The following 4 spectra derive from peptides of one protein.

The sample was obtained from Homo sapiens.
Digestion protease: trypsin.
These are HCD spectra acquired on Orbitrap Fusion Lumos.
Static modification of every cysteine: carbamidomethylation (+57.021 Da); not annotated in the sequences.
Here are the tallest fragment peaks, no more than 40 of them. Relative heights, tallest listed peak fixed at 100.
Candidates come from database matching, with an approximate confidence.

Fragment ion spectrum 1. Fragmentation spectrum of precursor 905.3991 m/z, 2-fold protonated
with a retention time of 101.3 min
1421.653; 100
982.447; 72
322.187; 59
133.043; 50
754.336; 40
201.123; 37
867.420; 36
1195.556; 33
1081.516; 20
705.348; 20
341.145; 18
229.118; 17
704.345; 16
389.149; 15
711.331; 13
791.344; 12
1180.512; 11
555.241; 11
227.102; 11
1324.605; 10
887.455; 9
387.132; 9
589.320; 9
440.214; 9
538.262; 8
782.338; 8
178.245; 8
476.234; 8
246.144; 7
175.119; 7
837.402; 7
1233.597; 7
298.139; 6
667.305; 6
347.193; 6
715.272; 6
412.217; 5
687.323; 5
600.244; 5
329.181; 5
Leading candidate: DICPENVDISETDFR [very strong]
Annotated peaks: immonium C(cam) at 133.043, y1+ at 175.119, a2+ at 201.123, internal PE at 227.102, b2+ at 229.118, y2+ at 322.187, internal PEN at 341.145, internal CPE at 387.132, b3+ at 389.149, internal PENV at 440.214, y4+ at 538.262, internal PENVD at 555.241, y5+ at 667.305, y12++ at 711.331, y6+ at 754.336, y13-H2O++ at 782.338, y13++ at 791.344, y7+ at 867.420, y8+ at 982.447, y9+ at 1081.516, y10+ at 1195.556, y11+ at 1324.605, y12+ at 1421.653

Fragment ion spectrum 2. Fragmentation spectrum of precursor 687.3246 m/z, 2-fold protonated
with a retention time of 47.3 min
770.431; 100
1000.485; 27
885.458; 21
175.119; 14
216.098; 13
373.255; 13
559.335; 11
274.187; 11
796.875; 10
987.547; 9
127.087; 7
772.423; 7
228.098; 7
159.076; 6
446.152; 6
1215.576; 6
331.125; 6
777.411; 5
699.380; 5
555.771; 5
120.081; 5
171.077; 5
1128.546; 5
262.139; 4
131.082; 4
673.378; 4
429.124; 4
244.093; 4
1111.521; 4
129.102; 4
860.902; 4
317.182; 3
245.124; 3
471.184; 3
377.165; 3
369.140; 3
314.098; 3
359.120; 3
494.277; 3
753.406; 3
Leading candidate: GTSQN(deam)DPNWVVR [very strong]
Annotated peaks: a2+ at 131.082, b2+ at 159.076, y1+ at 175.119, internal SQ at 216.098, b3-H2O+ at 228.098, internal QN(deam) at 244.093, y2+ at 274.187, internal SQN(deam) at 331.125, internal QN(deam)D at 359.120, y3+ at 373.255, internal SQN(deam)D at 446.152, b5-H2O+ at 471.184, y9-H2O++ at 555.771, y4+ at 559.335, y5+ at 673.378, y6-NH3+ at 753.406, y6+ at 770.431, y7+ at 885.458, y8+ at 1000.485, y9-NH3+ at 1111.521, y9+ at 1128.546, y10+ at 1215.576

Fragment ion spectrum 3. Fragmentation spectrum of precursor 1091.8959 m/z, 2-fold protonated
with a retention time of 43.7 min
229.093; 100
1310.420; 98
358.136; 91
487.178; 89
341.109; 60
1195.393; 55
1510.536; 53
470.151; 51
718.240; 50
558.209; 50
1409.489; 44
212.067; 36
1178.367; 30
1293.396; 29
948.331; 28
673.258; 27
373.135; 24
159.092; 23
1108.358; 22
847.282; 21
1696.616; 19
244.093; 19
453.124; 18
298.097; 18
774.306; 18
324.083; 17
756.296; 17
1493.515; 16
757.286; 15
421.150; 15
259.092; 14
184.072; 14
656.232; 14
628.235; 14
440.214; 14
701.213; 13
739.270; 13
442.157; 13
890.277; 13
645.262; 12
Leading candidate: NNEEWTVDSCTECHCQN [very strong]
Annotated peaks: immonium W at 159.092, b2-NH3+ at 212.067, b2+ at 229.093, y2-NH3+ at 244.093, internal EE at 259.092, internal CH at 298.097, b3-NH3+ at 341.109, b3+ at 358.136, internal NEE at 373.135, y3+ at 421.150, b4-NH3+ at 470.151, b4+ at 487.178, y4+ at 558.209, a5+ at 645.262, b5-NH3+ at 656.232, b5+ at 673.258, y5-NH3+ at 701.213, y5+ at 718.240, b6-H2O+ at 756.296, b6-NH3+ at 757.286, b6+ at 774.306, y6+ at 847.282, y7+ at 948.331, y8+ at 1108.358, y9-NH3+ at 1178.367, y9+ at 1195.393, y10-NH3+ at 1293.396, y10+ at 1310.420, y11+ at 1409.489, y12-NH3+ at 1493.515, y12+ at 1510.536, y13+ at 1696.616

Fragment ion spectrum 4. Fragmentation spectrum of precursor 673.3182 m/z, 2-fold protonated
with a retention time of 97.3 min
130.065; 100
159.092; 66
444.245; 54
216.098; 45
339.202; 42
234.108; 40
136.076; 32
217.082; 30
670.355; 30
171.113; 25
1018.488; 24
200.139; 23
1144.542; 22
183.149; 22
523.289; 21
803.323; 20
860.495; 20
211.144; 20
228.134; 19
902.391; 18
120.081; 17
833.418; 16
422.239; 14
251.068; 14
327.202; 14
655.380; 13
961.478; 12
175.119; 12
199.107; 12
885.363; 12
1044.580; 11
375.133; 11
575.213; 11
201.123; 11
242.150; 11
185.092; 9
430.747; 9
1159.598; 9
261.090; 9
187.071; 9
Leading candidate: MENAELDVPIQS [very strong]
Annotated peaks: y2-H2O+ at 216.098, y2-NH3+ at 217.082, y2+ at 234.108, b2+ at 261.090, internal PIQ at 339.202, b3+ at 375.133, y4+ at 444.245, b5+ at 575.213, b7+ at 803.323, b8-NH3+ at 885.363, b8+ at 902.391

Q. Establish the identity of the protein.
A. Thrombospondin-1 (THBS1, P07996).

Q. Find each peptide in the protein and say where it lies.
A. MENAELDVPIQS (174-185), NNEEWTVDSCTECHCQN (327-343), DICPENVDISETDFR (944-958), GTSQNDPNWVVR (969-980).

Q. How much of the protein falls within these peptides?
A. Out of 1170 residues, 56; that is 5%.